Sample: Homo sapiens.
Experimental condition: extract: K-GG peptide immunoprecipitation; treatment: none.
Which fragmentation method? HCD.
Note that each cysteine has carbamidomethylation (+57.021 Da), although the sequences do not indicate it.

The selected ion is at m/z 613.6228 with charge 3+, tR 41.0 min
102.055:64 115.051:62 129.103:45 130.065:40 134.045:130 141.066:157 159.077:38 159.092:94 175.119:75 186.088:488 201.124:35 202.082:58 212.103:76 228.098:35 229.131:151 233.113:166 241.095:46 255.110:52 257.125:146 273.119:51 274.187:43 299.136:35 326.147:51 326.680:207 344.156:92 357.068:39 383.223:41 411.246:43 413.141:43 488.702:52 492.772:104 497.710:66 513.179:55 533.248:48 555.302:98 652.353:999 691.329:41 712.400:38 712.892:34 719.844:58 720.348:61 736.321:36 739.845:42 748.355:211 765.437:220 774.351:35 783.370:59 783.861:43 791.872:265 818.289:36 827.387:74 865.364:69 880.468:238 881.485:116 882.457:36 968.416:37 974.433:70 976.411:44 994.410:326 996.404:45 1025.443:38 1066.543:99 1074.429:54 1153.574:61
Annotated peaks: y1 at 175.119, y2 at 274.187, y3 at 411.246, y5 at 555.302, y6 at 652.353, y6++ at 326.680, y7 at 765.437, y7++ at 383.223, y8 at 880.468, y9 at 1066.543, y10 at 1153.574, y13++ at 691.329, y14++ at 719.844, y15++ at 748.355, y16++ at 791.872, y17++ at 827.387, b2 at 115.051, b3 at 186.088, b4 at 257.125, b5 at 344.156, b13 at 1074.429, y15-NH3++ at 739.845, b5-H2O at 326.147, a4 at 229.131, int AS-H2O at 141.066, int AS at 159.077, int NS at 202.082, int ASGG at 273.119, imm. W at 159.092, y14++ isotope at 720.348
Putative peptide: GGAASGGGGNSWDLPGSHVR, probability 99%
Mods: none
Monoisotopic mass: 1837.8456 Da
Stretches of unproven order: G8-N10, G16-S17